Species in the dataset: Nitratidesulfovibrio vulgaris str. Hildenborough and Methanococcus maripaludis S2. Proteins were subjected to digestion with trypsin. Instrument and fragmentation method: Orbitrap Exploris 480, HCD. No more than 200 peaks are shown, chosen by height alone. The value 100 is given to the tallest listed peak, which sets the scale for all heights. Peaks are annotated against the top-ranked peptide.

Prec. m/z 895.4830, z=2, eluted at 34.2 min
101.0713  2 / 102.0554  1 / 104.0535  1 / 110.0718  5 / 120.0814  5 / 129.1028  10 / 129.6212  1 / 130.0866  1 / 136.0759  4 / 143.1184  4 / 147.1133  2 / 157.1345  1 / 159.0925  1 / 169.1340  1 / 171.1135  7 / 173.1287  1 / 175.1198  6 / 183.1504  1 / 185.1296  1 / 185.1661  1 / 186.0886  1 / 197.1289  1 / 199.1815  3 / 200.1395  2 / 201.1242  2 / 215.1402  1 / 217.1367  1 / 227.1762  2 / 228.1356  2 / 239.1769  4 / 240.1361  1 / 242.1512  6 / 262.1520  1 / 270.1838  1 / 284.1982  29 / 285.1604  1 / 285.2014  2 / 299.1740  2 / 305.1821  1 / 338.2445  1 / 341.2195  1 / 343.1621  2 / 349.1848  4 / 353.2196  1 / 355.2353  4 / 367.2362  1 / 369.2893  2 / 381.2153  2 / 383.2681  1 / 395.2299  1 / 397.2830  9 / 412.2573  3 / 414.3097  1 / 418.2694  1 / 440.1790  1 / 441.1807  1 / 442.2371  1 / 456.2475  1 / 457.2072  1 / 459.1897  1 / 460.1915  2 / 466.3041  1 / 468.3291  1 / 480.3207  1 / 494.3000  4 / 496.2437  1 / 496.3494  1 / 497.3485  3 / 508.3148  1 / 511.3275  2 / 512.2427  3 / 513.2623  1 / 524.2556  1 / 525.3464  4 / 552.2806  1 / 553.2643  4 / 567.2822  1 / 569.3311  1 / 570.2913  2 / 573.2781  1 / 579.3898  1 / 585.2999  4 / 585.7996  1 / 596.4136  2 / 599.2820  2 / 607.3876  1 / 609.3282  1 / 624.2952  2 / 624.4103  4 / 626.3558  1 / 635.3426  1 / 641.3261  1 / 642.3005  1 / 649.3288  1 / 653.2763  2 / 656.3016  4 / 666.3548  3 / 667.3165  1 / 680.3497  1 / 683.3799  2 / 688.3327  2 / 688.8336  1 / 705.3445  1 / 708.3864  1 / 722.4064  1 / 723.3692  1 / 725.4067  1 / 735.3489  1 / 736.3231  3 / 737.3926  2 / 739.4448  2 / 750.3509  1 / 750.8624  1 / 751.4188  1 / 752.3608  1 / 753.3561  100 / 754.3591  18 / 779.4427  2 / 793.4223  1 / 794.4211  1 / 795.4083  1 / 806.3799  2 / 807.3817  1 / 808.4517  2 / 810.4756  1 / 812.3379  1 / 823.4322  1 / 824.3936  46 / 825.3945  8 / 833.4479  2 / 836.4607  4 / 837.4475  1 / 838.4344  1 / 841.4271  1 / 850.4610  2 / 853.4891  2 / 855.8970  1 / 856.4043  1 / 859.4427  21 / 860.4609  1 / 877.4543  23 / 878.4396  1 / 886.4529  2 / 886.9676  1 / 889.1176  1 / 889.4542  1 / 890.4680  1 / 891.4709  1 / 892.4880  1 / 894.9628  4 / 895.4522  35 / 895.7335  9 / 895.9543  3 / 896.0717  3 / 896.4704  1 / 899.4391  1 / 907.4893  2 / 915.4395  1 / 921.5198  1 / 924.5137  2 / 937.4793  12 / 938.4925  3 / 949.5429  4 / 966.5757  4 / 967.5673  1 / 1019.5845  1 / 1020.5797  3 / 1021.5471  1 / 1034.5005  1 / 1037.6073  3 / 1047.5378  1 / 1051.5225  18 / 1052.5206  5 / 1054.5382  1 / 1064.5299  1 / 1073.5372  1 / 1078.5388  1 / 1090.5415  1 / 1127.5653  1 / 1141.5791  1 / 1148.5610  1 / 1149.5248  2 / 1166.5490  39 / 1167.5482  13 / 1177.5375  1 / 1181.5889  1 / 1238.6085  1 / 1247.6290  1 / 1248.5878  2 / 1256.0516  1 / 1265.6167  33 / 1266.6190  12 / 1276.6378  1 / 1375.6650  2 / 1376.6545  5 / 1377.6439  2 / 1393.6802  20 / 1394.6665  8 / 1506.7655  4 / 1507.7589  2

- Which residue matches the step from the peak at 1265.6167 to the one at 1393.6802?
  Gap of 128.0635 observed, consistent with residue mass 128.0586 for glutamine (Q).

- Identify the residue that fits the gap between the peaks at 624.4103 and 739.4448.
  With a residue mass of 115.0269, aspartate (D) matches the gap of 115.0345.

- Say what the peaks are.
  175.1198 y1, 262.1520 y2, 349.1848 y3, 599.2820 y5, 656.3016 y6, 753.3561 y7, 824.3936 y8, 937.4793 y9, 1051.5225 y10, 1166.5490 y11, 1265.6167 y12, 1393.6802 y13, 1506.7655 y14, 171.1135 b2, 284.1982 b3, 397.2830 b4, 525.3464 b5, 624.4103 b6, 739.4448 b7, 853.4891 b8, 966.5757 b9, 1037.6073 b10, 735.3489 y7-H2O, 736.3231 y7-NH3, 806.3799 y8-H2O, 1034.5005 y10-NH3, 1149.5248 y11-NH3, 1248.5878 y12-NH3, 1375.6650 y13-H2O, 1376.6545 y13-NH3, 688.3327 y13-H2O^2+, 508.3148 b5-NH3, 607.3876 b6-NH3, 722.4064 b7-NH3, 836.4607 b8-NH3, 949.5429 b9-NH3, 1019.5845 b10-H2O, 1020.5797 b10-NH3, 143.1184 a2, 369.2893 a4, 497.3485 a5, 596.4136 a6, 886.9676 precursor-NH3^2+, 157.1345 int(LA-CO), 185.1296 int(LA), 199.1815 int(LL-CO), 200.1395 int(QV-CO), 227.1762 int(LL), 228.1356 int(QV), 242.1512 int(LQ), 299.1740 int(NLA), 341.2195 int(LQV), 343.1621 int(QVD), 355.2353 int(LLQ), 456.2475 int(LQVD), 457.2072 int(QVDN), 101.0713 immonium Q, 136.0759 immonium Y, 285.2014 b3 iso1, 688.8336 y13-H2O^2+ iso1, 754.3591 y7 iso1, 807.3817 y8-H2O iso1, 825.3945 y8 iso1, 1052.5206 y10 iso1, 1167.5482 y11 iso1, 1266.6190 y12 iso1, 1507.7589 y14 iso1

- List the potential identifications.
  GLLLQVDNLAPGSYSSR 0.99

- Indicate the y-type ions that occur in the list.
  y1, y2, y3, y5, y6, y7, y8, y9, y10, y11, y12, y13 and y14.